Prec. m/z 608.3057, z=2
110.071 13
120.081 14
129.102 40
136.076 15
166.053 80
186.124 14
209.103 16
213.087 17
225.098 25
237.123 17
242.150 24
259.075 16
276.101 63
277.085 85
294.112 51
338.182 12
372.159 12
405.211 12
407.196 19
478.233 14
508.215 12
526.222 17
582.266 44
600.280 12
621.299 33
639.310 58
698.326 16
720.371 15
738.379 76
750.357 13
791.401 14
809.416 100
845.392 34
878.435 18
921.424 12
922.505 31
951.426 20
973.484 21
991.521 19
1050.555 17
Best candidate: AHDTTLVALQM[Oxidation]
Reliability: 0.99
Modified residues: oxidation on M11
Monoisotopic mass: 1214.5965 Da
Error: +0.3 ppm
Bond coverage: 7 of 10
Organism: Homo sapiens
Observed mass: 1214.597 Da
Residues the ladder does not order: A1-H2, D3-T5
Ion assignments: 110.071 (imm H); 166.053 (y1); 209.103 (b2); 242.150 (internal LQ); 276.101 (y2-H2O); 277.085 (y2-NH3); 294.112 (y2); 405.211 (b8++); 407.196 (y3); 478.233 (y4); 508.215 (b5-H2O); 526.222 (b5); 621.299 (b6-H2O); 639.310 (b6); 720.371 (b7-H2O); 738.379 (b7); 791.401 (b8-H2O); 809.416 (b8); 922.505 (b9); 1050.555 (b10)

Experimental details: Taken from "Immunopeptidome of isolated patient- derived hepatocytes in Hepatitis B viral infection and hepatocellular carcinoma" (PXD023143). Origin (species): Homo sapiens. HLA-I immunoprecipitation from isolated hepatocytes; peptides eluted with 0.15% TFA, 10 kDa filtered, C18/HLB desalted; nanoLC (50 cm C18, 2 h gradient) on Orbitrap Fusion Lumos, positive mode, DDA with HCD fragmentation. Experimental condition: extract: HLA-I bound peptides (immunoprecipitation). Data were acquired on peptides that had not been treated with a protease. Fragmentation by HCD; spectra measured on Orbitrap Fusion Lumos.